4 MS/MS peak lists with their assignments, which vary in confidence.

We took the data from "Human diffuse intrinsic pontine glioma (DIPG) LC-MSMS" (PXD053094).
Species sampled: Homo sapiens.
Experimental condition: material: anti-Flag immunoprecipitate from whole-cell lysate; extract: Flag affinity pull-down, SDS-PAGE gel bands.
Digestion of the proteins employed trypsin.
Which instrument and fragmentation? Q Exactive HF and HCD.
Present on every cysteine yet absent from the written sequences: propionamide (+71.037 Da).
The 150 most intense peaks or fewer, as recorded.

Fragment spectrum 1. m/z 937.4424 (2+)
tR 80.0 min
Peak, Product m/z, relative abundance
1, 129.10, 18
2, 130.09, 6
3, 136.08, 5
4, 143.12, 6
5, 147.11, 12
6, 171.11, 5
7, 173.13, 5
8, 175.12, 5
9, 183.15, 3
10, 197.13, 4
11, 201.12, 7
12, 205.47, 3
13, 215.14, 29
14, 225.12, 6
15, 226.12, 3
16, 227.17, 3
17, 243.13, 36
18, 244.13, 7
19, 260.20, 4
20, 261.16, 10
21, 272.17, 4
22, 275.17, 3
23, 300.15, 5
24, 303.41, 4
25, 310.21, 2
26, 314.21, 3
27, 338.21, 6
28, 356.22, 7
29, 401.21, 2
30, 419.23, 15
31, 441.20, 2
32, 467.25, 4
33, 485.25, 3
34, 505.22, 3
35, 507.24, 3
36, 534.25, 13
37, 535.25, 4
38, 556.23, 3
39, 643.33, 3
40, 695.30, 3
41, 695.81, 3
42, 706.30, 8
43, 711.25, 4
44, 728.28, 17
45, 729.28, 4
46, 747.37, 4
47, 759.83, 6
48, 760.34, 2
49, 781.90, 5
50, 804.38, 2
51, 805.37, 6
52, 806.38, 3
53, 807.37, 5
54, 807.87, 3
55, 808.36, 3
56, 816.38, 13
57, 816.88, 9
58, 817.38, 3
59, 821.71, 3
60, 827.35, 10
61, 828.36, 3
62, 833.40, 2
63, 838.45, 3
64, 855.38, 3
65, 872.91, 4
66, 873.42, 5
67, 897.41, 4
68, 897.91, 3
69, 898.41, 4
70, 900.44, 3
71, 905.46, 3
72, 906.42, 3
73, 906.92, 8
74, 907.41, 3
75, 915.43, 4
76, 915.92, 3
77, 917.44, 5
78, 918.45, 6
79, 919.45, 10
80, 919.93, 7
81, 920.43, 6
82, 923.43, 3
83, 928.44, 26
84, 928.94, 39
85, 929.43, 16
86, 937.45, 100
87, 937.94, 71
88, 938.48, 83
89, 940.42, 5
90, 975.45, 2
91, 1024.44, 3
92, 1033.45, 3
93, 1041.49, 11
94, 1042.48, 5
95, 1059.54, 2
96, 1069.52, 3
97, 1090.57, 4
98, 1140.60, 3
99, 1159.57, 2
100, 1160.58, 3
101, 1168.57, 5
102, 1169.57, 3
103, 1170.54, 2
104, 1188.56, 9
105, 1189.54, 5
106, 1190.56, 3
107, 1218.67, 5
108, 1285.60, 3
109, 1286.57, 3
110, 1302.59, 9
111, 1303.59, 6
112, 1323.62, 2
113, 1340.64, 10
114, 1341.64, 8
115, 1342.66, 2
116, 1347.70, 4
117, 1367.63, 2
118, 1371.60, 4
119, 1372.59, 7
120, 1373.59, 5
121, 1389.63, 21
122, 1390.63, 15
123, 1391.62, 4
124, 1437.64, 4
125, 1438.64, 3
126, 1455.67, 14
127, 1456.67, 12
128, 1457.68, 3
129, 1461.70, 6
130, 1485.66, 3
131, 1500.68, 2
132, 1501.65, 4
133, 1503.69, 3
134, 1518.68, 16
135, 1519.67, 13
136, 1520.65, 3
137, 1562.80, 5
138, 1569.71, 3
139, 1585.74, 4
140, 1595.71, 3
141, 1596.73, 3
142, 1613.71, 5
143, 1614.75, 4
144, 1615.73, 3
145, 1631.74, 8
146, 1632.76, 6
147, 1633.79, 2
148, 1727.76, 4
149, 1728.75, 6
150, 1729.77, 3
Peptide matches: no confident match

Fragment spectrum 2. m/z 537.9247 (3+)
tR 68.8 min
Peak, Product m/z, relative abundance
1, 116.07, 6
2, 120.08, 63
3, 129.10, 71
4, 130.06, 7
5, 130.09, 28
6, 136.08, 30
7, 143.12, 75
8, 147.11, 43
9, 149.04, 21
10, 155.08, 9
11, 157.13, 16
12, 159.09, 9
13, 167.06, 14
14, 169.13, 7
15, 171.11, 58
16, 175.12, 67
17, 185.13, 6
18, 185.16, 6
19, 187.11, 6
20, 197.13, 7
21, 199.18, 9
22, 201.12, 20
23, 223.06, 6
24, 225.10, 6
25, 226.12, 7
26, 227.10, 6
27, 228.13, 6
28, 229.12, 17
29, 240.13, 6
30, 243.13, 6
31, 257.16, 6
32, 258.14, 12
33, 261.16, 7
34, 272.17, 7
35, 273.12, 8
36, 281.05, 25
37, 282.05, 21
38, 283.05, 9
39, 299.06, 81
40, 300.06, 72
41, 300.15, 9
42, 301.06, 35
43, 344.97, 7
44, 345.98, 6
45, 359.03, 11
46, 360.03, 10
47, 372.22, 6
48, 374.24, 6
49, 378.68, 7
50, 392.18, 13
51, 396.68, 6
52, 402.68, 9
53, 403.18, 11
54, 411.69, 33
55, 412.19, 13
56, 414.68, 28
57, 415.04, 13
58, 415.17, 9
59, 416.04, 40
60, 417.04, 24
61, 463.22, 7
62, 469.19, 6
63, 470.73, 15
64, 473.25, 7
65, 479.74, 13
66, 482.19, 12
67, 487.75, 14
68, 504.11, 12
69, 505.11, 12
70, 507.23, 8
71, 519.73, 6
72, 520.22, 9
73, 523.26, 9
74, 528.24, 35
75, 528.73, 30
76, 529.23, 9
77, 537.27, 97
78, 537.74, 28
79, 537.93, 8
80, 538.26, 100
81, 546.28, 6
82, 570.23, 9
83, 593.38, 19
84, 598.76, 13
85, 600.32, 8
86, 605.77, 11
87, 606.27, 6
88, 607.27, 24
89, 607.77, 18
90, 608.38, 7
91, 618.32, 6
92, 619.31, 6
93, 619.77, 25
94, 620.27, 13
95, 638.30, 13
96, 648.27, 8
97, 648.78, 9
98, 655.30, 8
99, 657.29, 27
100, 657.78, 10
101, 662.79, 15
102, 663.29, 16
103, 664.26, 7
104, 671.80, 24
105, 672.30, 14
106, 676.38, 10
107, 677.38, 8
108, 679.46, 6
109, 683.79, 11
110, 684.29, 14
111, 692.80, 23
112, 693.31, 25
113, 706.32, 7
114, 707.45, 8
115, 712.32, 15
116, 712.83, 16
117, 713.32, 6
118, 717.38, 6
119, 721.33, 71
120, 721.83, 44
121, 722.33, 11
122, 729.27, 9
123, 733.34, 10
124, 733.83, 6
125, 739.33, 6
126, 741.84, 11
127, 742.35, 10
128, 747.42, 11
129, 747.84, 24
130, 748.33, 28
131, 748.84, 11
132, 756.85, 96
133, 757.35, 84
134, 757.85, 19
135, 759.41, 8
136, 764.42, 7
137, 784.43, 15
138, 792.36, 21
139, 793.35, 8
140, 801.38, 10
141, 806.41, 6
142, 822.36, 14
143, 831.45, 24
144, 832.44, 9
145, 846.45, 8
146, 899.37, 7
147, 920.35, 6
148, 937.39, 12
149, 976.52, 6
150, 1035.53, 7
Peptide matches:
* VAVEYLDPSPEVQK with a calcium ion in place of two protons (+37.947 Da) (unlocalised), highly likely
Source protein: Mitotic checkpoint protein BUB3 (BUB3, O43684)
Organism: Homo sapiens
Fragment ions:
129.10 y1-H2O
130.09 y1-NH3
136.08 immonium Y
143.12 a2
147.11 y1
171.11 b2
257.16 y2-H2O
258.14 y2-NH3
300.15 int. AVE
374.24 y3
392.18 int. VEY
402.68 y7-H2O++
403.18 y7-NH3++
411.69 y7++
412.19 y7++ M+1
537.93 parent+++
598.76 y10-NH3++
607.27 y10++
607.77 y10++ M+1
662.79 y11-H2O++
663.29 y11-NH3++
671.80 y11++
672.30 y11++ M+1
712.32 y12-H2O++
712.83 y12-H2O++ M+1
721.33 y12++
721.83 y12++ M+1
722.33 y12++ M+2
747.84 y13-H2O++
748.33 y13-NH3++
748.84 y13-NH3++ M+1
756.85 y13++
757.35 y13++ M+1
757.85 y13++ M+2
822.36 y7
937.39 y8

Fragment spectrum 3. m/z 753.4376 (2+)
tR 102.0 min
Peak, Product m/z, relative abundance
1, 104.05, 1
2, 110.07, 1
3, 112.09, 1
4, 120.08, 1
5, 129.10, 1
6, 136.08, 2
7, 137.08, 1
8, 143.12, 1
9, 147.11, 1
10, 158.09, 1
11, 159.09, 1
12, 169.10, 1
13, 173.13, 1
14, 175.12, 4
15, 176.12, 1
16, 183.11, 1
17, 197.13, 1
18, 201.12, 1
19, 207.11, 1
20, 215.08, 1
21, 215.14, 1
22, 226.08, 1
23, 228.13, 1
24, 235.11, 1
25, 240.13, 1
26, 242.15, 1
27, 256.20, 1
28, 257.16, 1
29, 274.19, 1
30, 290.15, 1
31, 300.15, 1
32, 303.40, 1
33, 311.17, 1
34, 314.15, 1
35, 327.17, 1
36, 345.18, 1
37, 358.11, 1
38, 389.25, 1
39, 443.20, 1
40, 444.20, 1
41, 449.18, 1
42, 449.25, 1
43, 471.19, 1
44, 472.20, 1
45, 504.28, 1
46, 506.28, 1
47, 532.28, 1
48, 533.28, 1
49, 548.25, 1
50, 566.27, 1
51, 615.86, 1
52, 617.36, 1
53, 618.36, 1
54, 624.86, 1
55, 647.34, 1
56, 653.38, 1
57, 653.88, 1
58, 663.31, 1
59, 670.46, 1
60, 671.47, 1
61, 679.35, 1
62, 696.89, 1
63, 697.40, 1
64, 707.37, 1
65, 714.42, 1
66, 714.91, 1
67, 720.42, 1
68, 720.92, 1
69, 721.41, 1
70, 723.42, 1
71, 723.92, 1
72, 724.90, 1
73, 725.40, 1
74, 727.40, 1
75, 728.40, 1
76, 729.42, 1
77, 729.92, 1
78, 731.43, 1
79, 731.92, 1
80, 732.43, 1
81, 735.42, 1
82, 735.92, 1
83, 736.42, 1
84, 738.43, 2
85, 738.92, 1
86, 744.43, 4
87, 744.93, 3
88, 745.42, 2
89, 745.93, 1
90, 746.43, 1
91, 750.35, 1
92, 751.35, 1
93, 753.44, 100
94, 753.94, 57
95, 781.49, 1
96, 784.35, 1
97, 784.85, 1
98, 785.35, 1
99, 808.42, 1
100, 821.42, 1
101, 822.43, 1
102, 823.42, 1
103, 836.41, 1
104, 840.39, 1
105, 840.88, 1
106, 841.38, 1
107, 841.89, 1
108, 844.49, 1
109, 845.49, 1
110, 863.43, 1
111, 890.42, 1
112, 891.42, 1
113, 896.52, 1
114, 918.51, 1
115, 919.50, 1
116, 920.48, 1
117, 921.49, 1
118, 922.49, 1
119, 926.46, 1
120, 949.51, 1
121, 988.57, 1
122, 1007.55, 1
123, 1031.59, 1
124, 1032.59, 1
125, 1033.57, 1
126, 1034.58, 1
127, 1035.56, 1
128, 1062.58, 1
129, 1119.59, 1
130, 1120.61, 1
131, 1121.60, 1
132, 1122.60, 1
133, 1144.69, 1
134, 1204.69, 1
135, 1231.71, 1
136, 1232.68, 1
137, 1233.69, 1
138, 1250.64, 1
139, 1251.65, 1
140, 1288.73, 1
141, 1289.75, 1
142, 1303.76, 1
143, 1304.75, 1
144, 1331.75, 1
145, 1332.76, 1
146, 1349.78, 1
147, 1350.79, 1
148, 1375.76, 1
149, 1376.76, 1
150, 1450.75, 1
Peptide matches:
* ISGSILNELIGLVR with a sodium ion in place of a proton (+21.982 Da); the site is not settled, highly likely
Source protein: Cullin-associated NEDD8-dissociated protein 1 (CAND1, Q86VP6)
Organism: Homo sapiens
Fragment ions:
112.09 immonium R-NH3
158.09 y1-NH3
173.13 a2
175.12 y1
176.12 y1 M+1
183.11 b2-H2O
201.12 b2
240.13 b3-H2O
257.16 y2-NH3
274.19 y2
327.17 b4-H2O
345.18 b4
615.86 y11-H2O++
624.86 y11++
653.38 y12++
670.46 y6
671.47 y6 M+1
696.89 y13++
697.40 y13++ M+1
744.43 parent-H2O++
744.93 parent-H2O++ M+1
753.44 parent++
753.94 parent++ M+1
808.42 a8
836.41 b8
918.51 y8-NH3
949.51 b9
1031.59 y9-NH3
1032.59 y9-NH3 M+1
1034.58 a10
1062.58 b10
1119.59 b11
1204.69 a12
1231.71 y11-NH3
1232.68 b12
1233.69 b12 M+1
1288.73 y12-NH3
1303.76 a13
1331.75 b13
1332.76 b13 M+1
1375.76 y13-NH3
1376.76 y13-NH3 M+1

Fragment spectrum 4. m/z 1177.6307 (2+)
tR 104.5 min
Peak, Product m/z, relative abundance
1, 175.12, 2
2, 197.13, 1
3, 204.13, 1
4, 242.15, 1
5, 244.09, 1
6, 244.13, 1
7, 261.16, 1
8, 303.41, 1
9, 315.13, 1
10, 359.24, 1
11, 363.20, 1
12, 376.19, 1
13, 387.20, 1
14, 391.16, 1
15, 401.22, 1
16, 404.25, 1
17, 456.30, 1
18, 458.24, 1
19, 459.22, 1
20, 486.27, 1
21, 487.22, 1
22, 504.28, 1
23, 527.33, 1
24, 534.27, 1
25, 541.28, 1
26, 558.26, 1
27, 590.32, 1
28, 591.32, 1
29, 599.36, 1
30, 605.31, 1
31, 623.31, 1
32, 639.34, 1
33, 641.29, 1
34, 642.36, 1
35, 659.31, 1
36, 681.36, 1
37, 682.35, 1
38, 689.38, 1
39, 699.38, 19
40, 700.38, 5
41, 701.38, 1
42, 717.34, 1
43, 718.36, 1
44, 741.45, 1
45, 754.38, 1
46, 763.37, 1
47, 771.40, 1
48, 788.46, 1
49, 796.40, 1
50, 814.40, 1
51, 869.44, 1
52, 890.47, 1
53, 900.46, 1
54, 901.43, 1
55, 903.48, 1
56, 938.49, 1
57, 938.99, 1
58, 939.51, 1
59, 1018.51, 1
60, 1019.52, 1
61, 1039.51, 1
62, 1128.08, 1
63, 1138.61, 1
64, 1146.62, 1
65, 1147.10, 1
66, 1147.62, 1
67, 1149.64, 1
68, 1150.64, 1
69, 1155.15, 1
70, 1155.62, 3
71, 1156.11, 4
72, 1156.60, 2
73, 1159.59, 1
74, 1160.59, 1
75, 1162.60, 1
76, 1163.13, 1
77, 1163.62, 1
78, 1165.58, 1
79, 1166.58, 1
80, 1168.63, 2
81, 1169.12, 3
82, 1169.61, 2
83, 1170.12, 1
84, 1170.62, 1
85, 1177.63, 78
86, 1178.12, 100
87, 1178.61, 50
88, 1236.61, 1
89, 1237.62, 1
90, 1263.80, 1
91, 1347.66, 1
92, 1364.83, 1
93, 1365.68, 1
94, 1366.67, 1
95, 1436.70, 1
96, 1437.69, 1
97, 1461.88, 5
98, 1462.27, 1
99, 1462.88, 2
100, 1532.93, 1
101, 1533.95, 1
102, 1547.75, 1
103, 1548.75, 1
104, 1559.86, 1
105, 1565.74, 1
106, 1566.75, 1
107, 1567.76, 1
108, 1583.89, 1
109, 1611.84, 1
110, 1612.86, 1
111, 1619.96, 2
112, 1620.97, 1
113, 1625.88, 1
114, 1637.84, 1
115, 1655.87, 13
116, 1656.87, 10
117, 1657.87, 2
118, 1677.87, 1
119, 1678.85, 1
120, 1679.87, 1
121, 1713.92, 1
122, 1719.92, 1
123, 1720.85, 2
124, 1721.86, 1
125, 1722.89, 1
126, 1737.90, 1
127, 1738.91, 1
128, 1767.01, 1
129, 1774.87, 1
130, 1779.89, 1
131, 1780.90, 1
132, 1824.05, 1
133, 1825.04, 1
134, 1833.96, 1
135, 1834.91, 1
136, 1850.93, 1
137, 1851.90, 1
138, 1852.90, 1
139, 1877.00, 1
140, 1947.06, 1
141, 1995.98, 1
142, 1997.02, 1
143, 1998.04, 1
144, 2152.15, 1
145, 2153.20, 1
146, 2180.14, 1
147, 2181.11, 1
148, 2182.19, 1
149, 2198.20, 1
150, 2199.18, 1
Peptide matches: no peptide assigned